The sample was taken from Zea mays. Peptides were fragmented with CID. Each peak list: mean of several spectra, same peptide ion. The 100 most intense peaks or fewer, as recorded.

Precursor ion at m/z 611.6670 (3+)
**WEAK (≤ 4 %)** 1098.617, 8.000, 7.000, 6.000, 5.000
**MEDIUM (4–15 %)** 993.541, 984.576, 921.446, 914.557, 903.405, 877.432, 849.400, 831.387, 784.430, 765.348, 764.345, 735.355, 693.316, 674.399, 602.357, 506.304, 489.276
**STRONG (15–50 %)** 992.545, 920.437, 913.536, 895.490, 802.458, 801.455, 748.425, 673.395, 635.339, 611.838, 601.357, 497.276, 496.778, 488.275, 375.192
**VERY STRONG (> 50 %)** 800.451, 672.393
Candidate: GVSYGALSNAIQAILAER (90%)
Elemental formula: C80H133N23O26 | Calculated mass: 1831.9792 Da | Intensity explained: 69% | Cleavages seen: 8 of 17
Fragment assignments: 375.192 y3, 488.275 y4, 489.276 y4 isotope, 601.357 y5, 602.357 y5 isotope, 672.393 y6, 673.395 y6 isotope, 674.399 y6 2nd isotope, 735.355 b8, 800.451 y7, 801.455 y7 isotope, 802.458 y7 2nd isotope, 831.387 b9-H2O, 849.400 b9, 903.405 b10-NH3, 913.536 y8, 920.437 b10, 921.446 b10 isotope, 984.576 y9, 1098.617 y10